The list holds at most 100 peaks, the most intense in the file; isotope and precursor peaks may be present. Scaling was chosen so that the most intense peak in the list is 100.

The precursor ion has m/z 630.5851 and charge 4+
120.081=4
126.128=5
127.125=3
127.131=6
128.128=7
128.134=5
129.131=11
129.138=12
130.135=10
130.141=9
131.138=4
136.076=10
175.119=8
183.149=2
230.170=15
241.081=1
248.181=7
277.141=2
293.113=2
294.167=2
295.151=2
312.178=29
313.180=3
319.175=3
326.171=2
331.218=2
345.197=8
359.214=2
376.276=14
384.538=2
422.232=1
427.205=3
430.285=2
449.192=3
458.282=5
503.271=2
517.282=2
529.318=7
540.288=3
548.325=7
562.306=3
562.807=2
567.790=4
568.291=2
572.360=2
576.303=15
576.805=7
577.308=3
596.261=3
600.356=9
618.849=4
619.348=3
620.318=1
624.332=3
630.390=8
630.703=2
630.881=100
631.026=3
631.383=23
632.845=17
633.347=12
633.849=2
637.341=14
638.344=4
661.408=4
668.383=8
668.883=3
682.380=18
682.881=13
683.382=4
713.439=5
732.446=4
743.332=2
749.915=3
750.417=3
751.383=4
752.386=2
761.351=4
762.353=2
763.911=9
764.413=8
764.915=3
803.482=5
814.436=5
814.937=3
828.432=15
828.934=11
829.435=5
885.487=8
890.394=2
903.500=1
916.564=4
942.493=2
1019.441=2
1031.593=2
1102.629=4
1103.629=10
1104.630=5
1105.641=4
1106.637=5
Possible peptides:
#1 [TMT6plex]-EGAIHREELVYELNPLDHR (99%)
Modified residues: a TMT 6/10/11-plex tag on the N-terminus
Elemental formula: C108[13C]4H176N31[15N]O34
Theoretical neutral mass: 2518.3131 Da
Precursor error: -0.7 ppm
Share of listed intensity explained: 52%
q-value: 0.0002
Observed mass: 2518.311 Da
Order not fixed by the main ion series: G2-I4, H5-E8
Identified fragments: 126.13 is reporter, 127.13 is reporter, 127.13 is reporter, 128.13 is reporter, 128.13 is reporter, 129.13 is reporter, 129.14 is reporter, 130.14 is reporter, 130.14 is reporter, 131.14 is reporter, 136.08 is Y immonium, 175.12 is y1, 230.17 is tag ion, 293.11 is internal YE, 294.17 is y2-H2O, 295.15 is y2-NH3, 312.18 is y2, 313.18 is y2 iso1, 319.18 is y5 2+, 326.17 is internal PLD, 331.22 is a1, 359.21 is b1, 384.54 is b8 3+, 422.23 is b9 3+, 427.21 is y3, 503.27 is b7-NH3 2+, 540.29 is y4, 567.79 is b8-NH3 2+, 568.29 is b8-NH3 2+ iso1, 572.36 is a4, 576.30 is b8 2+, 576.81 is b8 2+ iso1, 577.31 is b8 2+ iso2, 600.36 is b4, 620.32 is y5-NH3, 624.33 is b9-NH3 2+, 632.85 is b9 2+, 633.35 is b9 2+ iso1, 633.85 is b9 2+ iso2, 637.34 is y5, 638.34 is y5 iso1, 682.38 is b10 2+, 682.88 is b10 2+ iso1, 683.38 is b10 2+ iso2, 751.38 is y6, 752.39 is y6 iso1, 763.91 is b11 2+, 764.41 is b11 2+ iso1, 764.92 is b11 2+ iso2, 828.43 is b12 2+, 828.93 is b12 2+ iso1, 829.44 is b12 2+ iso2
Probably mixed in: [TMT6plex]-DLAALGDK[TMT6plex] [z=2] - 376.28 is y1, 458.28 is b2, 529.32 is b3, 548.33 is y3, 661.41 is y4, 713.44 is b5, 732.45 is y5, 803.48 is y6, 885.49 is b7, 916.56 is y7

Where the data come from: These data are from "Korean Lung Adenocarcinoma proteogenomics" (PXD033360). The sample analysed here came from Homo sapiens. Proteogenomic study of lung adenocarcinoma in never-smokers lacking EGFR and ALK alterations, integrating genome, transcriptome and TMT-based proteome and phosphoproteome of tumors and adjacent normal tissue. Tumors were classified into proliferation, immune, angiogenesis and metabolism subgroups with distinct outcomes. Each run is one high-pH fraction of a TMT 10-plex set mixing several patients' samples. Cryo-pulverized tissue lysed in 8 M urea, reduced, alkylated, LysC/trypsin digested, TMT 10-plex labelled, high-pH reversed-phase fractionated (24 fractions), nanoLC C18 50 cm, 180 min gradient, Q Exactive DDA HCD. Conditions of this sample: material: lung tissue; clinical group: never-smoker lung adenocarcinoma without EGFR or ALK alteration; extract: tryptic peptides, high-pH reversed-phase fraction, global proteome; fraction: 19. Protease for the digest: trypsin. Peptides were fragmented with HCD and the spectra were recorded on Q Exactive.